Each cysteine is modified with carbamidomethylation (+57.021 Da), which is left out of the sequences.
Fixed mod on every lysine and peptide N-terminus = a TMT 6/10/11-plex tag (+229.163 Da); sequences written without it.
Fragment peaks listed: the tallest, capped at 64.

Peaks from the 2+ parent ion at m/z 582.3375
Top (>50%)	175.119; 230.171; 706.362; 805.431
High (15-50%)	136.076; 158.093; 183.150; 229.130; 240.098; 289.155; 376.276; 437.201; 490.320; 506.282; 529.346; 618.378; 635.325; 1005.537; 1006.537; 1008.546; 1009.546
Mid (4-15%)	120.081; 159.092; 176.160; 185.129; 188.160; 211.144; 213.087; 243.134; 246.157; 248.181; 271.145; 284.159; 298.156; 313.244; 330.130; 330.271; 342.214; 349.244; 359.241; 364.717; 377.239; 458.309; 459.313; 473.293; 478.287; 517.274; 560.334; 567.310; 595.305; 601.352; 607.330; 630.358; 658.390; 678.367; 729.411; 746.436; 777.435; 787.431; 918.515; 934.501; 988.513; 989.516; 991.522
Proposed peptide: FEEAVIAR
Confidence: 99%
Other candidates: n/a
Modified residues: only the fixed ones
Molecular formula: C50[13C]4H87N12[15N]O15
Calculated mass: 1162.6549 Da
Error: +4.8 ppm
Organism: Mus musculus
Precursor neutral mass: 1162.660 Da
Stretches of unproven order: none
Peaks accounted for: Imm-F (120.081); y1-17 (158.093); y1 (175.119); y2-17 (229.130); tag ion (230.171); y2 (246.157); int. EEA (330.130); y3-17 (342.214); a1 (349.244); y3 (359.241); b1 (377.239); y4 (458.309); a2 (478.287); b2 (506.282); y5 (529.346); a3 (607.330); b3 (635.325); y6 (658.390); a4 (678.367); b4 (706.362); a5 (777.435); y7 (787.431); b5 (805.431); b6 (918.515)

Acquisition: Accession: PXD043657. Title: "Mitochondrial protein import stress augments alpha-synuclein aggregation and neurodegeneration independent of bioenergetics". Species of origin: Mus musculus. The digestion used trypsin. Acquired on Orbitrap Fusion Lumos.